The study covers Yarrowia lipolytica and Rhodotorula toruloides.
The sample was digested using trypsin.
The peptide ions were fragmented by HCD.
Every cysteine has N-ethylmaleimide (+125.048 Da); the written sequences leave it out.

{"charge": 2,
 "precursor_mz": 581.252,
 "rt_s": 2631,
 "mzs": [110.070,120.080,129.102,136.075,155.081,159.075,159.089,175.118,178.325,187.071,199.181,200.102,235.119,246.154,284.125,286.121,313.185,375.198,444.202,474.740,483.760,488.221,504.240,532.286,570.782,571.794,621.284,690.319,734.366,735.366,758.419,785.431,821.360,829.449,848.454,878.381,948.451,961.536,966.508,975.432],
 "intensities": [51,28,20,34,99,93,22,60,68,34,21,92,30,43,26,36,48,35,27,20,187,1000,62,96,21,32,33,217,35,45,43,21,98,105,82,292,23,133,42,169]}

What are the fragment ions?
* 175.12 = y1
* 246.15 = y2
* 375.20 = y3
* 504.24 = y4
* 690.32 = y5
* 821.36 = y6
* 878.38 = y7
* 975.43 = y8
* 488.22 = y8(2+)
* 187.07 = b2
* 284.13 = b3
* 159.08 = a2
* 155.08 = internal PG
* 286.12 = internal PGM
* 159.09 = W immonium

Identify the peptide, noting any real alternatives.
DAPGMWEEAR
Match confidence: 99%